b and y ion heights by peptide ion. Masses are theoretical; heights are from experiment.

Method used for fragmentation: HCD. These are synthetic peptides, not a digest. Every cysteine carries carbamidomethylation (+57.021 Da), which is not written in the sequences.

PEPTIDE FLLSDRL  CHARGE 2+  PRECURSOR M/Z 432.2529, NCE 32
132.102 / 50 [y1]
261.160 / 150 [b2]
288.203 / 110 [y2]
403.230 / 30 [y3]
490.262 / 560 [y4]
603.346 / 1000 [y5]
716.430 / 160 [y6]

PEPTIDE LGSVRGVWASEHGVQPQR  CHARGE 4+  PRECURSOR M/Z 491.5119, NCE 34
171.113 / 80 [b2]
175.119 / 180 [y1]
258.145 / 20 [b3]
303.178 / 20 [y2]
335.206 / 10 [b7++]
400.230 / 280 [y3]
411.222 / 340 [y7++]
446.230 / 10 [b13+++]
475.744 / 30 [y8++]
484.244 / 10 [y13+++]
519.260 / 90 [y9++]
528.289 / 150 [y4]
536.278 / 10 [y14+++]
554.778 / 100 [y10++]
569.301 / 40 [y15+++]
598.312 / 250 [y16+++]
617.319 / 1000 [y17+++]
627.357 / 180 [y5]
640.331 / 10 [b12++]
647.818 / 130 [y11++]
669.404 / 70 [b7]
684.379 / 670 [y6]
725.863 / 140 [y13++]
821.438 / 140 [y7]
855.484 / 10 [b8]
950.480 / 40 [y8]
1037.512 / 40 [y9]

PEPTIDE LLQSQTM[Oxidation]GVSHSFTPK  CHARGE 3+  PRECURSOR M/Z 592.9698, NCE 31
147.113 / 172 [y1]
227.175 / 527 [b2]
244.166 / 1000 [y2]
345.213 / 247 [y3]
355.234 / 161 [b3]
358.690 / 43 [y6++]
402.206 / 54 [y7++]
480.251 / 194 [y9++]
492.282 / 54 [y4]
553.769 / 204 [y10++]
579.314 / 247 [y5]
604.292 / 538 [y11++]
668.322 / 183 [y12++]
711.838 / 828 [y13++]
716.373 / 172 [y6]
775.867 / 495 [y14++]
803.405 / 473 [y7]
832.409 / 86 [y15++]
902.473 / 54 [y8]
959.495 / 473 [y9]
1106.530 / 151 [y10]
1207.578 / 172 [y11]

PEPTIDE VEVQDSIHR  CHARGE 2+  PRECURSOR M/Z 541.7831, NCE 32
175.119 / 160 [y1]
229.118 / 900 [b2]
312.178 / 90 [y2]
427.728 / 250 [y7++]
512.294 / 330 [y4]
627.321 / 660 [y5]
755.379 / 710 [y6]
854.448 / 1000 [y7]
983.490 / 160 [y8]

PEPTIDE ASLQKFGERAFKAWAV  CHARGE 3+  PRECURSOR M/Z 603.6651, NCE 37
118.086 / 889 [y1]
159.076 / 852 [b2]
189.123 / 1000 [y2]
272.160 / 407 [b3]
375.203 / 259 [y3]
400.219 / 185 [b4]
509.277 / 407 [b9++]
539.296 / 74 [y9++]
544.796 / 74 [b10++]
567.806 / 222 [y10++]
618.330 / 222 [b11++]
641.341 / 333 [y11++]
675.382 / 296 [b6]
682.378 / 444 [b12++]
705.388 / 407 [y12++]
717.896 / 519 [b13++]
732.404 / 148 [b7]
769.417 / 259 [y13++]
810.936 / 148 [b14++]
869.475 / 111 [y15++]
1017.548 / 296 [b9]
1134.605 / 148 [y10]
1235.653 / 74 [b11]
1281.674 / 222 [y11]

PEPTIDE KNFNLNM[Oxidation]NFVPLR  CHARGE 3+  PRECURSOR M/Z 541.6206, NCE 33
175.119 / 200 [y1]
193.132 / 110 [y3++]
243.145 / 20 [b2]
288.203 / 50 [y2]
366.195 / 30 [b6++]
385.256 / 1000 [y3]
390.214 / 40 [b3]
439.713 / 80 [b7++]
446.739 / 10 [y7++]
484.324 / 440 [y4]
504.257 / 50 [b4]
570.269 / 30 [b9++]
617.341 / 90 [b5]
631.393 / 160 [y5]
731.383 / 60 [b6]
745.436 / 120 [y6]
878.419 / 20 [b7]
992.462 / 30 [b8]

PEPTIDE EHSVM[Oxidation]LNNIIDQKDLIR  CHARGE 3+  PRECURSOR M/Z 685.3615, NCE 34
175.119 / 383 [y1]
267.109 / 533 [b2]
288.203 / 67 [y2]
300.626 / 17 [b5++]
322.708 / 33 [y5++]
354.141 / 133 [b3]
386.737 / 50 [y6++]
401.287 / 317 [y3]
414.189 / 33 [b7++]
444.251 / 100 [y7++]
453.209 / 117 [b4]
471.211 / 133 [b8++]
500.793 / 117 [y8++]
516.314 / 317 [y4]
527.753 / 33 [b9++]
584.295 / 33 [b10++]
600.245 / 150 [b5]
644.409 / 200 [y5]
671.378 / 50 [y11++]
713.329 / 100 [b6]
727.920 / 83 [y12++]
772.468 / 467 [y6]
801.438 / 83 [y13++]
827.372 / 67 [b7]
850.972 / 33 [y14++]
887.495 / 933 [y7]
894.488 / 83 [y15++]
941.415 / 233 [b8]
1000.579 / 1000 [y8]
1054.499 / 67 [b9]
1113.663 / 150 [y9]
1227.706 / 100 [y10]
1341.749 / 83 [y11]
1454.833 / 50 [y12]

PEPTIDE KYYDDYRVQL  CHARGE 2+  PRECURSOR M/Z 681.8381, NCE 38
132.102 / 10 [y1]
260.160 / 30 [y2]
292.166 / 60 [b2]
359.229 / 20 [y3]
455.229 / 30 [b3]
515.330 / 60 [y4]
570.256 / 20 [b4]
678.393 / 1000 [y5]
685.283 / 30 [b5]
793.420 / 300 [y6]
848.346 / 20 [b6]
908.447 / 210 [y7]
1004.447 / 10 [b7]
1071.510 / 540 [y8]
1103.516 / 20 [b8]
1234.574 / 380 [y9]